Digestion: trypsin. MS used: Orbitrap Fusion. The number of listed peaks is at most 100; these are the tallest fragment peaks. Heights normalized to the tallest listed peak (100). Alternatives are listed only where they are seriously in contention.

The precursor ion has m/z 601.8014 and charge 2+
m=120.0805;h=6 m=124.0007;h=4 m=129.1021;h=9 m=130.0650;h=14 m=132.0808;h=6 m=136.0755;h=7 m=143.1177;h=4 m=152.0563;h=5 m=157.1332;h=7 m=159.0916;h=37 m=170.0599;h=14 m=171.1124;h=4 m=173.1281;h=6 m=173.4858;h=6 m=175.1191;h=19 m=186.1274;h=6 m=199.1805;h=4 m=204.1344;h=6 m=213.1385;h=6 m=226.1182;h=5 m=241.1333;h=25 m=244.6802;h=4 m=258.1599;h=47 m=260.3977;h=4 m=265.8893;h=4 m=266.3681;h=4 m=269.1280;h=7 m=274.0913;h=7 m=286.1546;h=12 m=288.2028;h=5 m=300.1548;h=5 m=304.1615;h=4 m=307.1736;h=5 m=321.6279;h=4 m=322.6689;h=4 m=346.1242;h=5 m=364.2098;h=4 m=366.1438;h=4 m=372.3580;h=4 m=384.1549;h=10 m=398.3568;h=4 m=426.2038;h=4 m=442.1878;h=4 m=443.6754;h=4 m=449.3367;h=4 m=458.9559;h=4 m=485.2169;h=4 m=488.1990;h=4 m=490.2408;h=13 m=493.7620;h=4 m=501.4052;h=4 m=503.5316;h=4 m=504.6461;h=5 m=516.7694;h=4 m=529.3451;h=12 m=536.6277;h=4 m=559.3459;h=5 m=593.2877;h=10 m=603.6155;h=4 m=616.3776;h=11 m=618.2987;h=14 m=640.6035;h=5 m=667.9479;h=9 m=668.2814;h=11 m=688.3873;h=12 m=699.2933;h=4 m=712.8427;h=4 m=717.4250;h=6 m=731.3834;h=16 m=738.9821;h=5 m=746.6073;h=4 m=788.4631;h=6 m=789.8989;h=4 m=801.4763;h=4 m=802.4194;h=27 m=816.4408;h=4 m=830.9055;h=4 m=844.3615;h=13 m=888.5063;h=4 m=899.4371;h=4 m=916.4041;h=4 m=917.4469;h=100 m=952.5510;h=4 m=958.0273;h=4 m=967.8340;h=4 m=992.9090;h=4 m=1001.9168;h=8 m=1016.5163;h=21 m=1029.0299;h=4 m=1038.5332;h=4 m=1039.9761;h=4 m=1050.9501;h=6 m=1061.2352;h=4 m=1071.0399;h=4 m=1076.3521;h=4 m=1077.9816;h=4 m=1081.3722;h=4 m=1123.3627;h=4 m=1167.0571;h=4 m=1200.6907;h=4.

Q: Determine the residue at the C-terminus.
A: Arginine, symbol R.

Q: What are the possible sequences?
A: WVDALQWER
Estimated confidence: 99%
Not ruled out: -

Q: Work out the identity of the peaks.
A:
159.0916  immonium W
175.1191  y1
258.1599  a2
286.1546  b2
300.1548  internal DAL
304.1615  y2
490.2408  y3
593.2877  p-NH3(2+)
618.2987  y4
731.3834  y5
802.4194  y6
899.4371  b7
917.4469  y7
1016.5163  y8

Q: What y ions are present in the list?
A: y1, y2, y3, y4, y5, y6, y7 and y8.

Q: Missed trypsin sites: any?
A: Missed sites: 0.